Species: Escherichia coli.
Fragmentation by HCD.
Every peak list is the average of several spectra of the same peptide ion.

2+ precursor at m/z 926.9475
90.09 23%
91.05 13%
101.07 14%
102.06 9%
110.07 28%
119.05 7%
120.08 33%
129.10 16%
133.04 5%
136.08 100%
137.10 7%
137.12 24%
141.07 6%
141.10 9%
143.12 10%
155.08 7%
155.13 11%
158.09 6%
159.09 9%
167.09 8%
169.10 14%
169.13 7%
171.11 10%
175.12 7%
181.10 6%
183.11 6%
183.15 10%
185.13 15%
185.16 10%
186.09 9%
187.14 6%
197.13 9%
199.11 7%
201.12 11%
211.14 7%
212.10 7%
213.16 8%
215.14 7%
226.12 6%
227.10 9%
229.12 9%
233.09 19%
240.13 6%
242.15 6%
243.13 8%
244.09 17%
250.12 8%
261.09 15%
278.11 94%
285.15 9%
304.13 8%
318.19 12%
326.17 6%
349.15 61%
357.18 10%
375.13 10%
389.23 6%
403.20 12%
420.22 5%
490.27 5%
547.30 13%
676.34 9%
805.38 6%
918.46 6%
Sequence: YNAVIDQMLEEGTAYK(+8.01) - 0.99
Theoretical neutral mass: 1851.8804 Da
Matched intensity: 47%
Source protein: Glutamate--tRNA ligase (gltX, P04805)
Residues: 82-97
Species: Escherichia coli
Residues the ladder does not order: Y1-N2, V4-M8
Identified fragments: 155.13 -> y1 | 318.19 -> y2 | 389.23 -> y3 | 490.27 -> y4 | 547.30 -> y5 | 805.38 -> y7 | 918.46 -> y8 | 278.11 -> b2 | 349.15 -> b3 | 137.12 -> y1-18 | 261.09 -> b2-17 | 250.12 -> a2 | 285.15 -> internal NAV | 357.18 -> internal IDQ | 375.13 -> internal DQM | 101.07 -> imm Q | 102.06 -> imm E | 136.08 -> imm Y